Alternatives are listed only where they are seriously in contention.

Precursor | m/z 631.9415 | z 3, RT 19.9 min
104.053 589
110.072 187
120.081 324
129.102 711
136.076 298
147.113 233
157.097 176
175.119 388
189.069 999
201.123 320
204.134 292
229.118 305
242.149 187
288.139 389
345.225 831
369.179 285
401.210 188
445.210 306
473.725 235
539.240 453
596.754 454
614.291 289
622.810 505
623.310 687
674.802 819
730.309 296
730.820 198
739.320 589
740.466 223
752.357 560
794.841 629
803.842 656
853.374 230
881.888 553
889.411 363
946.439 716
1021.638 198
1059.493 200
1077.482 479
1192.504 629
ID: MGVEEGVDMGHEYDGIR
Match confidence: near certain, 99%
Close rivals: none found
Share of listed intensity explained: 83% | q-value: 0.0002 | Source protein: Cbb3-type cytochrome c oxidase subunit (VC_1439, Q9KS22) | Protein positions: 32-48
Labelled peaks:
104.053	imm(M)
110.072	imm(H)
129.102	internal GV-CO
136.076	imm(Y)
157.097	internal GV
175.119	y1
189.069	b2
201.123	internal VE-CO
229.118	internal VE
288.139	b3
345.225	y3
445.210	y7^2
473.725	y8^2
539.240	y9^2
596.754	y10^2
623.310	y5
674.802	y12^2
730.309	y13-H2O^2
730.820	y13-NH3^2
739.320	y13^2
752.357	y6
794.841	y14-H2O^2
803.842	y14^2
853.374	y15^2
881.888	y16^2
889.411	y7
946.439	y8
1077.482	y9
1192.504	y10

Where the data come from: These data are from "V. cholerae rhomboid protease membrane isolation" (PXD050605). The sample material stems from Vibrio cholerae O1 biovar El Tor str. N16961. Membrane fractions of Vibrio cholerae wild type, a glpG deletion mutant and an rssP insertion mutant were compared by label-free proteomics. The aim was to find proteins that need the rhomboid proteases GlpG or RssP for membrane localization. The sample: strain: N16961; material: membrane fraction; fraction: gel band 10. Proteolysis was carried out with trypsin. Measured on Orbitrap Fusion Lumos.